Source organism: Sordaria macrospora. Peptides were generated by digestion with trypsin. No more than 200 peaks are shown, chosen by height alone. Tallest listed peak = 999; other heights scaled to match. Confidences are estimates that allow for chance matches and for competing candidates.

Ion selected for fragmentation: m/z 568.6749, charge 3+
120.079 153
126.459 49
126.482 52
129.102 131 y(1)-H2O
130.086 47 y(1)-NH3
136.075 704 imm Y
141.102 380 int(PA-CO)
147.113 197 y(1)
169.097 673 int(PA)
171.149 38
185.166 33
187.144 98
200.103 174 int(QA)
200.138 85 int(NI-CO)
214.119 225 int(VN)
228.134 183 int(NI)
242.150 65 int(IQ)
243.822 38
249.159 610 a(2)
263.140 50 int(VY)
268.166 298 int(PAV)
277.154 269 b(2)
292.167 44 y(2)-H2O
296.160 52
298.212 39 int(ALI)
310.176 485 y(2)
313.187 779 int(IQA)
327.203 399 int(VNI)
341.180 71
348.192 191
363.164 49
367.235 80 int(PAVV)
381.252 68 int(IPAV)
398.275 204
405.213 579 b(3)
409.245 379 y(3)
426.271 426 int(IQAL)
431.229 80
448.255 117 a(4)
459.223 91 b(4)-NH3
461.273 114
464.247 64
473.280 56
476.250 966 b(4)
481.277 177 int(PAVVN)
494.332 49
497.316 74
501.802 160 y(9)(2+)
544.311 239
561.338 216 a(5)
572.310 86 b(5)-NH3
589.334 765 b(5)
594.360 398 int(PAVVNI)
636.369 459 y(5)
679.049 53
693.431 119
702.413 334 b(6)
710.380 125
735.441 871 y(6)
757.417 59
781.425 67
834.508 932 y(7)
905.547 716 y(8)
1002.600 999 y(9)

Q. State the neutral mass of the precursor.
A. Take the m/z, subtract 1.00728, multiply what remains by 3, and you get 1703.003 Da.

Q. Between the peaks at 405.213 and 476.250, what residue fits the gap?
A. Difference 71.037, in line with alanine (A) (residue mass 71.037).

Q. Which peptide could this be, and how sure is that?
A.
1. YIQALIPAVVNIVYK (very strong)

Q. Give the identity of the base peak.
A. The ion y(9) gives the peak at m/z 1002.600; it corresponds to the last 9 residues (PAVVNIVYK), charge 1+.

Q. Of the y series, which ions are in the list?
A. y1, y2, y3, y5, y6, y7, y8 and y9.